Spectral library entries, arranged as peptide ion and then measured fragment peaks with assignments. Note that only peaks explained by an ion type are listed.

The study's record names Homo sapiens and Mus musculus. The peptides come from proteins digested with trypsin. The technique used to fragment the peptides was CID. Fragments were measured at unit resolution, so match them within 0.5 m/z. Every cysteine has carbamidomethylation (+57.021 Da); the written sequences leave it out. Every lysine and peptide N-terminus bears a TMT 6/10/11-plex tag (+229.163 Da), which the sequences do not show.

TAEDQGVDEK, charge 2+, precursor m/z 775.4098
331.2: 6 (b_1)
374.1: 3 (a_2)
376.3: 30 (y_1)
402.2: 6 (b_2)
487.3: 9 (y_2-18)
505.2: 77 (y_2)
506.2: 12 (y_2 iso1)
531.1: 14 (b_3)
532.2: 4 (b_3 iso1)
620.3: 13 (y_3)
646.2: 100 (b_4)
647.2: 21 (b_4 iso1)
719.3: 5 (y_4)
746.4: 5 (a_5)
756.2: 4 (b_5-18)
757.3: 20 (b_5-17)
766.6: 40 (parent-18^2)
831.4: 5 (b_6)
886.4: 10 (y_6-18)
904.4: 23 (y_6)
905.4: 7 (y_6 iso1)
930.3: 9 (b_7)
931.3: 3 (b_7 iso1)
1001.4: 3 (y_7-18)
1019.5: 19 (y_7)
1045.4: 65 (b_8)
1046.4: 31 (b_8 iso1)
1148.4: 6 (y_8)
1149.6: 4 (y_8 iso1)
1174.4: 14 (b_9)
1175.4: 4 (b_9 iso1)
1219.4: 9 (y_9)
1220.3: 6 (y_9 iso1)
Probability correct: 99%

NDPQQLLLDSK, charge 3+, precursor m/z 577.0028
376.2: 23 (y_1)
377.0: 3 (y_1 iso1)
406.6: 7 (b_5^2)
463.4: 82 (y_2 or b_6^2)
519.9: 100 (b_7^2)
560.1: 9 (y_3-18)
561.2: 2 (y_3-18 iso1)
571.0: 21 (parent-18^3)
634.1: 12 (b_9^2)
673.3: 5 (y_4-18)
677.4: 48 (b_10^2)
691.3: 21 (y_4)
812.5: 3 (b_5)
925.5: 4 (b_6)
926.6: 2 (b_6 iso1)
1038.4: 2 (b_7)
Probability correct: 99%